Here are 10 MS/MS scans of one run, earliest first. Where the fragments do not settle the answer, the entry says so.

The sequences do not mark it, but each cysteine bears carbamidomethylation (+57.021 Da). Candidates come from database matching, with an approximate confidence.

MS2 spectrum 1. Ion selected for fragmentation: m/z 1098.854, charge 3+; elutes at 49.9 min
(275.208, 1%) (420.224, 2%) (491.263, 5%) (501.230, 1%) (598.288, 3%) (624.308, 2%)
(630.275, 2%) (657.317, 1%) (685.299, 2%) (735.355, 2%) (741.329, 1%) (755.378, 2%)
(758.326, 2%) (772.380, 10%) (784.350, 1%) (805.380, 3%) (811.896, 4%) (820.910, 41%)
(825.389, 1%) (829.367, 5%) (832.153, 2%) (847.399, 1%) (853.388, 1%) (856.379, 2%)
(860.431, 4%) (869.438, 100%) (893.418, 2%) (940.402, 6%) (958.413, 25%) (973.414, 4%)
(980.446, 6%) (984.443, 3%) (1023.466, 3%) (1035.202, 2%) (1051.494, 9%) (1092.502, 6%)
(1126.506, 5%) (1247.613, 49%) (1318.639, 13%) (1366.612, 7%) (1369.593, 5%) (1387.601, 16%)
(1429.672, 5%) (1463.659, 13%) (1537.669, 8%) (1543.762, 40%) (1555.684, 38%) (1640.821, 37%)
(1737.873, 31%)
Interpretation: DADKAEQAEPSSSAPAPPPQAPVASSASEEDKK at M+2 (0.99)
Backbone bonds with an ion: 16 of 32
Peak labels: y2 275.21, internal-PPPQ 420.22, internal-PPPQA 491.26, b5 501.23, y12++ 624.31, b6 630.28, b14-H2O++ 685.30, y6 735.36, b7 758.33, y15++ 772.38, y16-H2O++ 811.90, y16++ 820.91, b8 829.37, y17-H2O++ 860.43, y17++ 869.44, y8 893.42, b9-H2O 940.40, b9 958.41, y9 980.45, b21++ 1023.47, y10 1051.49, parent-NH3+++ 1092.50, y12 1247.61, y13 1318.64, b14-H2O 1369.59, b14 1387.60, y14-NH3 1429.67, b16-H2O 1537.67, y15 1543.76, b16 1555.68, y16 1640.82, y17 1737.87

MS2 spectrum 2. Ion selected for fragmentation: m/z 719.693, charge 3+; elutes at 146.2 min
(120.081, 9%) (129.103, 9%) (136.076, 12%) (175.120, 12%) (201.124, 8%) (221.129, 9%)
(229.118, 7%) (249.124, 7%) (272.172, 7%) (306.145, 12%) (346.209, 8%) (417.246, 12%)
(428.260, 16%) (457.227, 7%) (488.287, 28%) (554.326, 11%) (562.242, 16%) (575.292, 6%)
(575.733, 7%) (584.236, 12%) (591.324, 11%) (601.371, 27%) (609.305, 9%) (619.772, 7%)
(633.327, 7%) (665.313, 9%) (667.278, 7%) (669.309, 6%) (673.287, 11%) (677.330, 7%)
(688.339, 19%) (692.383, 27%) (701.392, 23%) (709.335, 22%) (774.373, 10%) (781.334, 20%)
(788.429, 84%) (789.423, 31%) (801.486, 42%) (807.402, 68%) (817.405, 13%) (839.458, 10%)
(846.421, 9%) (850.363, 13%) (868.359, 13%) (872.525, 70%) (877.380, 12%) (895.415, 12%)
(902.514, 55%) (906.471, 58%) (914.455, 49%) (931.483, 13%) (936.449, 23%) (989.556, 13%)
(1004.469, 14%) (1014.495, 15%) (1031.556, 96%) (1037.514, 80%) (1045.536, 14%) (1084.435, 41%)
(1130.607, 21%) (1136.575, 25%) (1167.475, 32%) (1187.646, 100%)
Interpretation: GSGSHGPSNSTDTVASLLAAAQK at M+1 (0.99)
Backbone bonds with an ion: 10 of 22
Peak labels: y1-H2O 129.10, y3 346.21, y4 417.25, y9-NH3++ 428.26, y5 488.29, b7-H2O 562.24, b13-H2O++ 584.24, y6 601.37, b8 667.28, b9 781.33, y8 801.49, b10-H2O 850.36, b10 868.36, y9 872.53, b12 1084.44, b13-H2O 1167.48

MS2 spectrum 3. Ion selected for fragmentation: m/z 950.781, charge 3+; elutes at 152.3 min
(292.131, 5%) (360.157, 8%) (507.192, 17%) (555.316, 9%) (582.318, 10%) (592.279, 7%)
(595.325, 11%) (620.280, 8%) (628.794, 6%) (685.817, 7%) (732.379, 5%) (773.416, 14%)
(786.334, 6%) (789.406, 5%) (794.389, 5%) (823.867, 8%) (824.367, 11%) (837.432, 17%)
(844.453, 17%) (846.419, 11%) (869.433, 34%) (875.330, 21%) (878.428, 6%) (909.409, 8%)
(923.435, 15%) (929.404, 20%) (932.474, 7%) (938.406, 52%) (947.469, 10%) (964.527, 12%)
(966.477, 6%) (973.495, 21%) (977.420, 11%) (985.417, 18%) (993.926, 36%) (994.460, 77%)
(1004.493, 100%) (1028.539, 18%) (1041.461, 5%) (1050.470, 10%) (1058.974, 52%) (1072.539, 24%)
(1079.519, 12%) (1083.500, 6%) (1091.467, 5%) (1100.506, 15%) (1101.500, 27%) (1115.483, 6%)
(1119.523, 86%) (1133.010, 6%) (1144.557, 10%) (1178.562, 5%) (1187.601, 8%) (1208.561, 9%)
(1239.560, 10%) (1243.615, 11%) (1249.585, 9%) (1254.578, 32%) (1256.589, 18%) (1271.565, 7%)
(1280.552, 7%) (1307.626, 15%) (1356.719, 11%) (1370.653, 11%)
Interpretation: IIPDFM[+15.9949]IQGGDFENHN[+0.9840]GTGGHSIYGR at M+1 (0.90)
Backbone bonds with an ion: 12 of 25
Peak labels: internal-PDF 360.16, internal-PDFM[+15.9949] 507.19, y5 595.33, y12-NH3++ 620.28, y12++ 628.79, y13++ 685.82, y6 732.38, y7 789.41, y15++ 823.87, y15++ 13C 824.37, y8 846.42, y18-H2O++ 929.40, y18++ 938.41, y9 947.47, b18-NH3++ 993.93, y10 1004.49, b20-H2O++ 1050.47, y20++ 1058.97, y11-H2O 1101.50, y11 1119.52, y12-NH3 1239.56, y12 1256.59

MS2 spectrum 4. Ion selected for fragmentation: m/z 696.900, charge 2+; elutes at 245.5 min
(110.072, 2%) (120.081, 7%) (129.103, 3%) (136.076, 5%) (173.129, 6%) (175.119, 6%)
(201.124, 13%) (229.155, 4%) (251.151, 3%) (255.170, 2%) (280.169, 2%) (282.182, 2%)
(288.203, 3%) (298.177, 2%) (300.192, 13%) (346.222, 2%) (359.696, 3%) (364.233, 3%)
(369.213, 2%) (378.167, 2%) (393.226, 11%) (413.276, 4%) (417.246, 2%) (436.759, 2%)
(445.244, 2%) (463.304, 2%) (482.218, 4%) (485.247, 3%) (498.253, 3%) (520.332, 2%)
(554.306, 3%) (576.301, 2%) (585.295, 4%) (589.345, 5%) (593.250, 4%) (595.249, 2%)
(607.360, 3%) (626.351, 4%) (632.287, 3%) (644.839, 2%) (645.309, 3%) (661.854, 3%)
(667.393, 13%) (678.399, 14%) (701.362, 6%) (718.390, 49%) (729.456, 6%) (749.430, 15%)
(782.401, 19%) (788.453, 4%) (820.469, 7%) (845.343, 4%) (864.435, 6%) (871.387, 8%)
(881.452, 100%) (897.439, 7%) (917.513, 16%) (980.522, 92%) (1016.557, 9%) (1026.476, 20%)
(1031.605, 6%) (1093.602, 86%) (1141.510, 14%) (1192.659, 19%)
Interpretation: SLVIVYPLDFAR (0.99)
Backbone bonds with an ion: 7 of 11
Peak labels: immonium F 120.08, immonium Y 136.08, a2 173.13, y1 175.12, b2 201.12, b3-H2O 282.18, b3 300.19, y6++ 359.70, y3 393.23, b4 413.28, y6-NH3 701.36, y6 718.39, y7 881.45, y8 980.52, y9 1093.60

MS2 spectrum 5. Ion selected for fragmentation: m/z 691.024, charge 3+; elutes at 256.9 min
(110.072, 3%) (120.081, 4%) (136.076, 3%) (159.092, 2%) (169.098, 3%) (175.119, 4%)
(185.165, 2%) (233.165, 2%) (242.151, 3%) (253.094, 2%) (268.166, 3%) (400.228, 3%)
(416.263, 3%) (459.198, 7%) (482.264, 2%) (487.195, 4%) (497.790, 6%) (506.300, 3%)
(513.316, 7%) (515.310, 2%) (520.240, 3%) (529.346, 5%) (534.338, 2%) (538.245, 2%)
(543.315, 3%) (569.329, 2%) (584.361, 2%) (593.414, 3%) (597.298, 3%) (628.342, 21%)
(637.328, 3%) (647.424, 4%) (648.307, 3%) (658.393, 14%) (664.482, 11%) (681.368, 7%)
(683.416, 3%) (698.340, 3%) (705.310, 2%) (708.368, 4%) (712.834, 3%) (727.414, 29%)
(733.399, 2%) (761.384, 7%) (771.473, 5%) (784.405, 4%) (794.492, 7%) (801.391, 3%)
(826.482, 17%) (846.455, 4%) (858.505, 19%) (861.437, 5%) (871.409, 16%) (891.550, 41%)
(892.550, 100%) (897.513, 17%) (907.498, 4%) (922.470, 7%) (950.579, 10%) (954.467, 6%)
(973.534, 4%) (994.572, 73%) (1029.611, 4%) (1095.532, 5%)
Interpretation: GLAFIYDPDGYSIELIQR at M+1 (0.90)
Backbone bonds with an ion: 7 of 17
Peak labels: immonium F 120.08, immonium Y 136.08, y1 175.12, b3 242.15, y3 416.26, y4 529.35, y11-NH3++ 637.33, y5 658.39, y6 771.47, y7 858.51

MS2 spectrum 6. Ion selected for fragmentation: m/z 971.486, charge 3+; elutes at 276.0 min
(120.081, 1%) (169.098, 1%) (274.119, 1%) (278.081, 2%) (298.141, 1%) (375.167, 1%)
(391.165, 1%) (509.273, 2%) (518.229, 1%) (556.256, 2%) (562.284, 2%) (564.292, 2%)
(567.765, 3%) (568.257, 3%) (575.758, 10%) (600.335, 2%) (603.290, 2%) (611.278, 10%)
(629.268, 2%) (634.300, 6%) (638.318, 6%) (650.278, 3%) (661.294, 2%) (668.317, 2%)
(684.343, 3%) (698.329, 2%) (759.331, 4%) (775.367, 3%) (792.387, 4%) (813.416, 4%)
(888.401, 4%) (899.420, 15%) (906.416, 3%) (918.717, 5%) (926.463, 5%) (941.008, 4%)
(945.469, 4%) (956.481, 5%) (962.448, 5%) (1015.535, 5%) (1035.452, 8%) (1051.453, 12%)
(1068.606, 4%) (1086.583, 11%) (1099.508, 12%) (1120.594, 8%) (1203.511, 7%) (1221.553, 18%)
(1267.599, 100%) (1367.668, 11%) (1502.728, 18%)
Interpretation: NM[+31.9898]ITGTSQADVALLVVPAEAGGFEGAFSK (0.40)
Peak labels: immonium F 120.08, internal-PA 169.10, b2 278.08, internal-PAE 298.14, b3 391.17, y5 509.27, y13++ 634.30, y6 638.32, b6 650.28, y9 899.42, y21-H2O++ 1015.54, b10 1051.45, y11 1099.51, b12-H2O 1203.51, b12 1221.55, y13 1267.60

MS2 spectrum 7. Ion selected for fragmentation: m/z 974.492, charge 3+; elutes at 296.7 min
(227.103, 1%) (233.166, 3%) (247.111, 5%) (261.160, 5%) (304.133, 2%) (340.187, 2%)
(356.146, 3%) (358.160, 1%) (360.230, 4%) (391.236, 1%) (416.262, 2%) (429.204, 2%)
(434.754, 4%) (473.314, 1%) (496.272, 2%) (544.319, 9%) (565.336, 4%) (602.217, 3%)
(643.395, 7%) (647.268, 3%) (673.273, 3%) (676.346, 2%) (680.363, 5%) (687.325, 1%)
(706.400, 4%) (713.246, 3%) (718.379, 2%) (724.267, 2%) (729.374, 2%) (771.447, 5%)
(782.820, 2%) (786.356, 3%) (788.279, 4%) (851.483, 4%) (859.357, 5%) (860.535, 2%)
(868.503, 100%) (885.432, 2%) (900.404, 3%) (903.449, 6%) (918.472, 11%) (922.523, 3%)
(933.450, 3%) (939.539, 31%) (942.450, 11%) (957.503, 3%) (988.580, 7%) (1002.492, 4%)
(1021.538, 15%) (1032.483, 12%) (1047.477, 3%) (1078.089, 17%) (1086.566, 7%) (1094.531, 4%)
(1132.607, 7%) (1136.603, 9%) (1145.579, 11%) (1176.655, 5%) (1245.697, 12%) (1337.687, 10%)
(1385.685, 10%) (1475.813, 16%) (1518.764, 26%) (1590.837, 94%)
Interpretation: LFVLDEADELINFSNNM[+15.9949]APQVQQIR at M+1 (0.90)
Backbone bonds with an ion: 13 of 24
Peak labels: a2 233.17, b2 261.16, internal-LDE 358.16, b3 360.23, y3 416.26, y7++ 434.75, b4 473.31, y4 544.32, y5 643.40, y6 771.45, y7-NH3 851.48, y7 868.50, b8-H2O 885.43, b8 903.45, y8-NH3 922.52, y8 939.54, b9 1032.48, y9 1086.57, b10 1145.58, y12-CH4SO 1337.69

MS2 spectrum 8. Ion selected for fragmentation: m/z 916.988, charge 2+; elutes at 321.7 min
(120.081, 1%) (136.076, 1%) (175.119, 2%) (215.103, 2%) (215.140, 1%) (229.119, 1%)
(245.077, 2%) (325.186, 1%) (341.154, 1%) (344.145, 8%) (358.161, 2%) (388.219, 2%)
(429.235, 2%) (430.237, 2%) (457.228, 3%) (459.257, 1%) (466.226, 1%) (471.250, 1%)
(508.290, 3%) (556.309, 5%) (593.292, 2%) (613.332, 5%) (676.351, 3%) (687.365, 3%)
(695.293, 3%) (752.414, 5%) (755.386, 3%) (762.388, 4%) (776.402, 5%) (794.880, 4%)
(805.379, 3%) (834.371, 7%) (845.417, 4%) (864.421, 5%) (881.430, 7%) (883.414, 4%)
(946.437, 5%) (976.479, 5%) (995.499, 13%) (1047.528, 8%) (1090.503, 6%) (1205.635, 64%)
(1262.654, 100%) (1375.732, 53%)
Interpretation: VDEILGPINEMLFSVR at M+1 (0.99)
Backbone bonds with an ion: 9 of 15
Peak labels: immonium F 120.08, y1 175.12, b2 215.10, internal-DE 245.08, internal-PIN 325.19, b3 344.15, internal-DEI 358.16, a4 429.24, b4 457.23, y4 508.29, y6 752.41, y7-NH3 864.42, y8 995.50, y10 1205.64, y11 1262.65, y12 1375.73

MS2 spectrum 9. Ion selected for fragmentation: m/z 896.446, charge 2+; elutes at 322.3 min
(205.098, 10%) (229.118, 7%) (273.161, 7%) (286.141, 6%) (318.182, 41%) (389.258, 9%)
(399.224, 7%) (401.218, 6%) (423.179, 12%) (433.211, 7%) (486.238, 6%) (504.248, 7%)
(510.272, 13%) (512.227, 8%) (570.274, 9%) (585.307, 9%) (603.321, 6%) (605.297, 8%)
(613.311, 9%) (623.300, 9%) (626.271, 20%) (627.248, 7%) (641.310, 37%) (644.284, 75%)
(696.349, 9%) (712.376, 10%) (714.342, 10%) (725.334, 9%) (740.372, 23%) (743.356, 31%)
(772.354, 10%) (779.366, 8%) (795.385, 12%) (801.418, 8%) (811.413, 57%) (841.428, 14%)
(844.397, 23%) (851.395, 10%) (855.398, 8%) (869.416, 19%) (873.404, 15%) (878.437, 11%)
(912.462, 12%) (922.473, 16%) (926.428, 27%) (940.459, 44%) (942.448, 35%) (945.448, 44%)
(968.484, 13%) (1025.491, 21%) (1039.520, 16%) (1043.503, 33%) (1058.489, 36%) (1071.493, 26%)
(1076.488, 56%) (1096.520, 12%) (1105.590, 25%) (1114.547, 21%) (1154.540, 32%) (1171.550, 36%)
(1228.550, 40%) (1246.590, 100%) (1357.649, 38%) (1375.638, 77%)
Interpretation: FGIVEGLMTTVHAMTAN (0.99)
Backbone bonds with an ion: 9 of 16
Peak labels: b2 205.10, internal-VE 229.12, internal-VEG 286.14, b3 318.18, internal-GIVE 399.22, internal-MTTV 433.21, b6-H2O 585.31, y6-H2O 626.27, y6 644.28, y7 743.36, y8 844.40, y9 945.45, y10 1076.49, y12 1246.59, y13 1375.64

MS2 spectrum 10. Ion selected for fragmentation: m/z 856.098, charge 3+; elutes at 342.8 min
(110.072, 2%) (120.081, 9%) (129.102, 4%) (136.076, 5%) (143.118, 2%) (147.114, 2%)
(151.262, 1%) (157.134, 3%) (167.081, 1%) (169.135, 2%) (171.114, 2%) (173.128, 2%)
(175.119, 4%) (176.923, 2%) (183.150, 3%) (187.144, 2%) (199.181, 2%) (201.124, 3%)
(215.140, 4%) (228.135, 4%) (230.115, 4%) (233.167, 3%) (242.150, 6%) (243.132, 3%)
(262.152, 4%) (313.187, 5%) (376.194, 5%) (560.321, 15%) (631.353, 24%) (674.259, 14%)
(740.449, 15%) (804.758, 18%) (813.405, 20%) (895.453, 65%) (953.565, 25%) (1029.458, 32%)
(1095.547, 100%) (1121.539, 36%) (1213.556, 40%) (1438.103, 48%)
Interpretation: TQDEAEVQQLAAALEAYTAALNSR at M+3 (0.90)
Backbone bonds with an ion: 11 of 23
Peak labels: immonium Y 136.08, y1 175.12, internal-LE-CO 215.14, internal-VQ 228.14, b2 230.12, internal-QL 242.15, internal-LE 243.13, y2 262.15, internal-QLA 313.19, y3 376.19, y5 560.32, y6 631.35, b6 674.26, y8 895.45, b9 1029.46, y10 1095.55, b11 1213.56

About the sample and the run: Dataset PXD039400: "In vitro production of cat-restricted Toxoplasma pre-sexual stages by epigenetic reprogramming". The study's record names Homo sapiens and Toxoplasma gondii RH. Recorded for this sample: strain: RH AP2XII-1 mAID / AP2XI-2 mAID; material: infected human foreskin fibroblast cells; genotype: AP2XII-1 and AP2XI-2 conditional double knockdown (auxin-inducible degron); treatment: indole-3-acetic acid (AP2 depletion); time: 48 h; medium: DMEM with 10% fetal bovine serum. Digestion: trypsin. Tandem mass spectra were obtained on Q Exactive HF.